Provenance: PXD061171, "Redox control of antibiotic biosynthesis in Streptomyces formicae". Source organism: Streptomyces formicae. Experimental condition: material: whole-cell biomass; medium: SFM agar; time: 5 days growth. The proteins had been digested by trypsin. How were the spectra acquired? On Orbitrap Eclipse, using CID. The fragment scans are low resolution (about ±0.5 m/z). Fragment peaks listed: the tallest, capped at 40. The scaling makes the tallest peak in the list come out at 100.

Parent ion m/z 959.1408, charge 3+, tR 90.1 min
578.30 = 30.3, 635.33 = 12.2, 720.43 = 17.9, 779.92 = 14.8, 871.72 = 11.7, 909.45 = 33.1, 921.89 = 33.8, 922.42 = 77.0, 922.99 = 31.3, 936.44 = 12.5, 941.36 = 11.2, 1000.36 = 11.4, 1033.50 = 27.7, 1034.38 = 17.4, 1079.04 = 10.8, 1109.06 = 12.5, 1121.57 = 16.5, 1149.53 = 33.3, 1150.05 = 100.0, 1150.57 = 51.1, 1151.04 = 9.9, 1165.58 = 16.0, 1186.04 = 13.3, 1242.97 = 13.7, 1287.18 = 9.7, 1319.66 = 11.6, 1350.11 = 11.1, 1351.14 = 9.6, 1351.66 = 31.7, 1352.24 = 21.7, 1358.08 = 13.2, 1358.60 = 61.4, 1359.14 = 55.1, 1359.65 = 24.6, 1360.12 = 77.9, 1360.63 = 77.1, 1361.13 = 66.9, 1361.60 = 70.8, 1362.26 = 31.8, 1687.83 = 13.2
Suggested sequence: [+304.2071]-SADAAPTDRPAAELAEQIEEMAER
Conf.: fairly high
Mods: a TMTpro tag on the N-terminus
Elemental formula: C113[13C]7H196N32[15N]2O45S
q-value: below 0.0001
Precursor neutral mass: 2874.401 Da
Fragment annotation: 578.30 is b3, 635.33 is y5, 720.43 is b5, 871.72 is b15²⁺, 922.42 is y16²⁺, 936.44 is b16²⁺, 1000.36 is b17²⁺, 1033.50 is b8, 1034.38 is b8 13C, 1121.57 is b19²⁺, 1150.05 is y21²⁺, 1186.04 is b20²⁺, 1242.97 is y23²⁺